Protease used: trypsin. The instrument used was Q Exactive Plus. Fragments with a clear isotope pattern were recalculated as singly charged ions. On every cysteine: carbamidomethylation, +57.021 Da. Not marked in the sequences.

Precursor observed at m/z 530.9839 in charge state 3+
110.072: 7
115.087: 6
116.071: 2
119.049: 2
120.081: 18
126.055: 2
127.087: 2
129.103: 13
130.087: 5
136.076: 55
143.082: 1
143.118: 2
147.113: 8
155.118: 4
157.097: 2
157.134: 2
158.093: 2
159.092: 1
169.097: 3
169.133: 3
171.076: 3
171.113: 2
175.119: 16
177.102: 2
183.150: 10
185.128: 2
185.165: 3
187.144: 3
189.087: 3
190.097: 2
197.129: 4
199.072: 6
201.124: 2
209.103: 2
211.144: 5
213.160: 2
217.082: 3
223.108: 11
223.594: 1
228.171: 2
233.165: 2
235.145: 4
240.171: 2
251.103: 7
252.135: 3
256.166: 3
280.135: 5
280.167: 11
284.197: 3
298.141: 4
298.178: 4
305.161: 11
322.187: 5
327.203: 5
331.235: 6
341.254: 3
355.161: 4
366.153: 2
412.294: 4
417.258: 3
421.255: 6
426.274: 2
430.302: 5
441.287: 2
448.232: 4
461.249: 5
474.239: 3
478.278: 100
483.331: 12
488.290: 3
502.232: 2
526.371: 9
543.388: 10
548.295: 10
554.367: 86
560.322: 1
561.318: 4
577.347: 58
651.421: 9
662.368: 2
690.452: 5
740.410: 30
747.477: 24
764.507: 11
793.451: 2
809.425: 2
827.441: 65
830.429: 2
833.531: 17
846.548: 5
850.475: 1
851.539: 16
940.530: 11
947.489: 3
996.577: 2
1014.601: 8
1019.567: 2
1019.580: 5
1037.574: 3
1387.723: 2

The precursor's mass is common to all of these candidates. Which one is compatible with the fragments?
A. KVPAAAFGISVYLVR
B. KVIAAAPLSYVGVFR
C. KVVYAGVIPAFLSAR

Answer B: KVIAAAPLSYVGVFR. The matched b and y ions number 2 for A, 19 for B and 2 for C.

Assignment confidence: 0.99
Annotated peaks: {"175.119": "y1", "322.187": "y2", "421.255": "y3", "478.278": "y4", "577.347": "y5", "740.410": "y6", "827.441": "y7", "940.530": "y8", "1037.574": "y9", "488.290": "y14(3+)", "228.171": "b2", "341.254": "b3", "412.294": "b4", "483.331": "b5", "554.367": "b6", "651.421": "b7", "764.507": "b8", "851.539": "b9", "426.274": "b9(2+)", "1014.601": "b10", "158.093": "y1-17", "305.161": "y2-17", "461.249": "y4-17", "560.322": "y5-17", "809.425": "y7-18", "1019.567": "y9-18", "211.144": "b2-17", "233.165": "b5-18(2+)", "747.477": "b8-17", "833.531": "b9-18", "996.577": "b10-18", "526.371": "a6", "115.087": "int AA-28", "129.103": "int VG-28", "143.082": "int AA", "157.097": "int VG", "157.134": "int IA-28", "169.097": "int AP", "185.128": "int IA", "185.165": "int VI-28", "201.124": "int LS", "213.160": "int VI", "223.108": "int SY-28", "251.103": "int SY", "256.166": "int IAA", "280.167": "int PLS-18", "284.197": "int VIA", "298.178": "int PLS", "327.203": "int IAAA", "120.081": "imm. F", "136.076": "imm. Y"}